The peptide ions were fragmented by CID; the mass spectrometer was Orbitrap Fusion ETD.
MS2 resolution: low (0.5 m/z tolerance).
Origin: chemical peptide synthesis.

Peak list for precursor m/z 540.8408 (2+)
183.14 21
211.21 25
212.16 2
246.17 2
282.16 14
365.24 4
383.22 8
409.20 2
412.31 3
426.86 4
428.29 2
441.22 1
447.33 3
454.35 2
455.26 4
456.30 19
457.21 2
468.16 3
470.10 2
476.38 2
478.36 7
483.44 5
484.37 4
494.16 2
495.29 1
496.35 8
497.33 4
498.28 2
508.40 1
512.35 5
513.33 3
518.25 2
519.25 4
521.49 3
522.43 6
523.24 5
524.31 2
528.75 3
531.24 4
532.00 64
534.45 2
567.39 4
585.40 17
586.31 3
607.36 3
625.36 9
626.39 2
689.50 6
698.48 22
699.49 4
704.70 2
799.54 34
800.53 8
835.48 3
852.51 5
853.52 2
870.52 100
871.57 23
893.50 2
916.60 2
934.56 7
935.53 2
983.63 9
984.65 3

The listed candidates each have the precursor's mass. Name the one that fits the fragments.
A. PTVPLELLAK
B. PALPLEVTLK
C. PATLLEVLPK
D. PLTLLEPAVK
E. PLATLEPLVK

PLATLEPLVK, listed as E. b and y ions matched to peaks: 3 for A, 5 for B, 9 for C, 6 for D and 14 for E.

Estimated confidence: firm, 99%
Annotation:
- y8, 870.52
- precursor-H2O++, 532.00
- y7, 799.54
- b2, 211.21
- y8 iso1, 871.57
- y6, 698.48
- a2, 183.14
- y4, 456.30
- y5, 585.40
- b3, 282.16
- y9, 983.63
- b6, 625.36
- b5, 496.35
- y7 iso1, 800.53
- b4, 383.22
- b9, 934.56
- b5-H2O, 478.36
- y8-H2O, 852.51
- b4-H2O, 365.24
- y5-H2O, 567.39
- y6 iso1, 699.49
- b6-H2O, 607.36
- b8, 835.48
- y5 iso1, 586.31
- y9 iso1, 984.65
- y4 iso1, 457.21
- b6 iso1, 626.39
- b9-H2O, 916.60
- b9 iso1, 935.53
- y2, 246.17